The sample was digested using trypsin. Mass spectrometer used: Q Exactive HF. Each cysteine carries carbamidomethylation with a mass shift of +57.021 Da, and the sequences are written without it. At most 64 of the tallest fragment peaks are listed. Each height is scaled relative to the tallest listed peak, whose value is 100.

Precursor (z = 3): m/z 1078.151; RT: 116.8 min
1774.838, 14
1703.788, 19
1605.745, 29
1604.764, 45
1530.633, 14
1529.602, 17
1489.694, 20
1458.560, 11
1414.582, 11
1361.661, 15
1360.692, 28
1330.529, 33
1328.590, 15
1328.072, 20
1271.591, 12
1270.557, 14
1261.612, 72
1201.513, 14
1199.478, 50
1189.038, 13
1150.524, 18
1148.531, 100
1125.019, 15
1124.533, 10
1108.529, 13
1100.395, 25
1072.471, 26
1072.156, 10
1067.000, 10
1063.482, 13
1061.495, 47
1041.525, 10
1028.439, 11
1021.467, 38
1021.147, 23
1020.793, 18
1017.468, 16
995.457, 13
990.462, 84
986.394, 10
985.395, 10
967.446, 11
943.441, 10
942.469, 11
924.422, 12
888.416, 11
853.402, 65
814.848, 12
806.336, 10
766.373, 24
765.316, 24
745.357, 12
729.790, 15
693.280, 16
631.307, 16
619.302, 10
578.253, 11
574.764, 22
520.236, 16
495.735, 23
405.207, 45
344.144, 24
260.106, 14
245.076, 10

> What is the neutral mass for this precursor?
It comes to 3231.431 Da, via (m/z − 1.00728) × 3.

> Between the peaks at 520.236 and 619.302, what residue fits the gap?
Difference 99.066, in line with valine (V) (residue mass 99.068).

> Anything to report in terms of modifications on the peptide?
None to report.

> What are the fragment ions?
m/z 405.207: y3
m/z 520.236: y4
m/z 619.302: y5
m/z 766.373: y6
m/z 853.402: y7
m/z 990.462: y8
m/z 495.735: y8 2+
m/z 1061.495: y9
m/z 1148.531: y10
m/z 574.764: y10 2+
m/z 1261.612: y11
m/z 631.307: y11 2+
m/z 1360.692: y12
m/z 1489.694: y13
m/z 745.357: y13 2+
m/z 1604.764: y14
m/z 1703.788: y15
m/z 1774.838: y16
m/z 1017.468: y18 2+
m/z 1067.000: y19 2+
m/z 1124.533: y20 2+
m/z 1189.038: y21 2+
m/z 1270.557: y22 2+
m/z 1328.072: y23 2+
m/z 1020.793: y27 3+
m/z 578.253: b6
m/z 693.280: b7
m/z 985.395: b9
m/z 1100.395: b10
m/z 1199.478: b11
m/z 1330.529: b12
m/z 1458.560: b13
m/z 729.790: b13 2+
m/z 1529.602: b14
m/z 765.316: b14 2+
m/z 814.848: b15 2+
m/z 986.394: b18 2+
m/z 943.441: y17-NH3 2+
m/z 806.336: b15-NH3 2+
m/z 1072.156: prec-H2O 3+
m/z 1072.471: prec-NH3 3+
m/z 245.076: int(ED)
m/z 260.106: int(MQ)
m/z 344.144: int(EDV)

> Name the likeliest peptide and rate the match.
1) GDYGGKDYEDVMQAVDEVISAHSFVDTER, probability 99%